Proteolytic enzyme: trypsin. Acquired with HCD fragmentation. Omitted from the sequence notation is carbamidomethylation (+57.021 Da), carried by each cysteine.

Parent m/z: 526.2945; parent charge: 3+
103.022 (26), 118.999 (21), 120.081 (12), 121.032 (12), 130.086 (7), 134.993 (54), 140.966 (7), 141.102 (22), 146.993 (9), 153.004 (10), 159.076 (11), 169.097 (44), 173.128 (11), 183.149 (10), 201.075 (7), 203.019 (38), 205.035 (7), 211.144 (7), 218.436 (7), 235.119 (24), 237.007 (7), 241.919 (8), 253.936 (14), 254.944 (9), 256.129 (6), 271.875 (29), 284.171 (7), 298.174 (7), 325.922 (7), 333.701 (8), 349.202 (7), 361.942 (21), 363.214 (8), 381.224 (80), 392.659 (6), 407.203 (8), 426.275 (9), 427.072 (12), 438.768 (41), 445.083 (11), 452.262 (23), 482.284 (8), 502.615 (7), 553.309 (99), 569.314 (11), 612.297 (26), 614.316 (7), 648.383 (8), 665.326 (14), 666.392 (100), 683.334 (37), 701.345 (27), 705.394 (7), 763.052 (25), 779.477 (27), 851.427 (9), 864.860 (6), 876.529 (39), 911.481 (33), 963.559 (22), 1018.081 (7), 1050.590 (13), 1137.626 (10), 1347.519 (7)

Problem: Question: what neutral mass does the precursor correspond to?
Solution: The calculation (m/z − 1.00728) × 3 returns 1575.862 Da.

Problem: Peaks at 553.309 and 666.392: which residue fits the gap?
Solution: Observed difference: 113.083. Matching residue: leucine or isoleucine (L/I). Residue mass: 113.084.

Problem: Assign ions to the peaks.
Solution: [(284.171, "y2"), (381.224, "y3"), (452.262, "y4"), (553.309, "y5"), (666.392, "y6"), (333.701, "y6²⁺"), (779.477, "y7"), (876.529, "y8"), (438.768, "y8²⁺"), (963.559, "y9"), (482.284, "y9²⁺"), (1050.590, "y10"), (1137.626, "y11"), (569.314, "y11²⁺"), (502.615, "y15³⁺"), (169.097, "b2"), (256.129, "b3"), (614.316, "b7"), (701.345, "b8"), (911.481, "b10"), (130.086, "y1-NH3"), (363.214, "y3-H2O"), (648.383, "y6-H2O"), (683.334, "b8-H2O"), (141.102, "a2"), (159.076, "int SA"), (183.149, "int PL-CO"), (211.144, "int PL"), (235.119, "int PH"), (298.174, "int SPL"), (407.203, "int TAPH")]

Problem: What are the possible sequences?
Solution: APSALSSSPLLTAPHK [99%]